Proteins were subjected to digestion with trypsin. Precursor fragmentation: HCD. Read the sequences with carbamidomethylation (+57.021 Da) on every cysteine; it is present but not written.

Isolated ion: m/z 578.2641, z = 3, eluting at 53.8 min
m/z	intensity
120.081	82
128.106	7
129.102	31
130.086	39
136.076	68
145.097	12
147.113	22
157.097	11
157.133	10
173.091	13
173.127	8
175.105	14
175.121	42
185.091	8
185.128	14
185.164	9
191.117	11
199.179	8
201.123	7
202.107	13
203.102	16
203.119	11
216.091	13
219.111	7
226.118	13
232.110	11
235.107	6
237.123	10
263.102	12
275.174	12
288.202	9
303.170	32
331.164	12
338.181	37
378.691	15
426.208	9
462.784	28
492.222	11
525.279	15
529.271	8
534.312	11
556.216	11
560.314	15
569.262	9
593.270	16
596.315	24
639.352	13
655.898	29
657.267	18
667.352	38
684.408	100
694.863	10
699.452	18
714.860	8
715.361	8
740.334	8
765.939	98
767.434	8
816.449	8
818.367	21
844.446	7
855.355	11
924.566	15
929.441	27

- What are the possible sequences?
  GRPDVAAFDFTSM[Oxidation]M[Oxidation]R (99%)

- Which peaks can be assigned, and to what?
  y1 at 175.121 | y4 at 556.216 | y5 at 657.267 | b4 at 426.208 | b5 at 525.279 | b6 at 596.315 | b7 at 667.352 | b9 at 929.441 | y4-CH4SO at 492.222 | y5-CH4SO at 593.270 | y6-CH4SO at 740.334 | a7 at 639.352 | Imm-F at 120.081

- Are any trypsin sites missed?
  Count: 0.

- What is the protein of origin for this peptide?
  [F-actin]-monooxygenase MICAL1 (Mical1, Q8VDP3), residues 357 to 371.

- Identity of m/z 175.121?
  m/z 175.121: y1, the last residue (R), charge 1+.

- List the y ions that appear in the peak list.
  y1, y4 and y5.